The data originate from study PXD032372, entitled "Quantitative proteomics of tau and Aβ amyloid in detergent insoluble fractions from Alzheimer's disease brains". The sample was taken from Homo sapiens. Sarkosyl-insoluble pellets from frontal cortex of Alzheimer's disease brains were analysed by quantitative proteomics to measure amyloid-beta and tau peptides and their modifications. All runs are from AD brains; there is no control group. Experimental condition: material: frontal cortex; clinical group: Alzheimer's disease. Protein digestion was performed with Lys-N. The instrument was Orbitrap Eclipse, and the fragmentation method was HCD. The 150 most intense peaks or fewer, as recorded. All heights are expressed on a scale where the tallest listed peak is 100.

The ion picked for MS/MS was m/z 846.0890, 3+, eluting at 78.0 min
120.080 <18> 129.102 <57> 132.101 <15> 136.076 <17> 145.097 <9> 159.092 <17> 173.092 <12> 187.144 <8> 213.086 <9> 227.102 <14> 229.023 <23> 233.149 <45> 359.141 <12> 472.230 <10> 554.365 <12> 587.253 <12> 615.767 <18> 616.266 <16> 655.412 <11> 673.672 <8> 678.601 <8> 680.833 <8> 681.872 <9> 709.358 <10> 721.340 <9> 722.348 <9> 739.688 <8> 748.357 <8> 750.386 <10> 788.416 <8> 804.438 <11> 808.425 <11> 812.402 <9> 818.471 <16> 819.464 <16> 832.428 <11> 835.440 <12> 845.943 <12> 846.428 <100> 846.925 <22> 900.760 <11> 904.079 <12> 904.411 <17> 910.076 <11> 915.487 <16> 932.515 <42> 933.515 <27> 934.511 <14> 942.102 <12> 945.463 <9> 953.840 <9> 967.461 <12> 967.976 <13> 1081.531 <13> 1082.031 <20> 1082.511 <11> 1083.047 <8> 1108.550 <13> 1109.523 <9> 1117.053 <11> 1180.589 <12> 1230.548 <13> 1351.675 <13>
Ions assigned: 132.10 [y1] | 233.15 [y2] | 554.37 [b5] | 655.41 [b6] | 818.47 [b7] | 932.52 [b8] | 680.83 [b12(2+)] | 788.42 [b14(2+)] | 967.46 [b17(2+)] | 1081.53 [b19(2+)] | 1117.05 [b20(2+)] | 472.23 [y5-H2O] | 915.49 [b8-NH3] | 1108.55 [b20-NH3(2+)] | 136.08 [immonium Y] | 933.52 [b8+i] | 934.51 [b8+2i] | 1082.03 [b19(2+)+i]
Rank 1: KAIQLTYNPDESSKPNM[Oxidation]IDAATL, 99%
Molecular formula: C109H178N28O39S
Matched intensity: 32%
Bonds covered: 11 of 22
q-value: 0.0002
Protein match: Fibrinogen gamma chain (FGG, P02679)
Species: Homo sapiens